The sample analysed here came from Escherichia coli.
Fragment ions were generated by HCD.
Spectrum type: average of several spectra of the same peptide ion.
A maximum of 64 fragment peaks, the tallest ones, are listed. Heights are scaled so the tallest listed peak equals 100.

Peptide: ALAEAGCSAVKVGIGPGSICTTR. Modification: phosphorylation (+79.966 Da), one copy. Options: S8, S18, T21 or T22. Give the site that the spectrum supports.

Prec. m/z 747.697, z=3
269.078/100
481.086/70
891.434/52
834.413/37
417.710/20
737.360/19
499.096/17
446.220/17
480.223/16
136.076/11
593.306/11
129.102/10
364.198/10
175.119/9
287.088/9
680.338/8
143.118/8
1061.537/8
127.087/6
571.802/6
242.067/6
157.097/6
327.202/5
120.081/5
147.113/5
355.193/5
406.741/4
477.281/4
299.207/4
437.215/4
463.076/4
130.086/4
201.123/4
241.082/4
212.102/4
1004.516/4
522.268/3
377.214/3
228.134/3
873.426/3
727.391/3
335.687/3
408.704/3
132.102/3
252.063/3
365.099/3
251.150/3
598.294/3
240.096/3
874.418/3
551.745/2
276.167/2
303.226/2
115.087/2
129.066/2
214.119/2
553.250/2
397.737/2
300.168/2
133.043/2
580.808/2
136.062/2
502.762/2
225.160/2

Site = S8; peptide = ALAEAGCS[Phospho]AVKVGIGPGSICTTR. The observation of y8(2+) at 417.710, y8 at 834.413 and y9 at 891.434 is consistent with S8 and inconsistent with S18. ion(s): y8(2+) at 417.710, y8 at 834.413 and y9 at 891.434 | fits: S8 | does not fit: T21. Ion(s) y8(2+) at 417.710, y8 at 834.413 and y9 at 891.434: match for S8, no match for T22.

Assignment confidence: very high, 99%
Ion assignments: 891.434: y9, 834.413: y8, 417.710: y8(2+), 737.360: y7, 446.220: y9(2+), 480.223: y4, 593.306: y5, 175.119: y1, 680.338: y6, 1061.537: y11, 571.802: y12-18(2+), 327.202: int. VGIG, 355.193: int. PGSI, 299.207: int. AVK, 437.215: y9-18(2+), 212.102: int. GPG, 1004.516: y10, 522.268: y11-18(2+), 377.214: y3, 228.134: int. GIG, 873.426: y9-18, 408.704: y8-18(2+), 874.418: y9-18 M+1, 276.167: y2, 580.808: y12(2+), 502.762: y10(2+)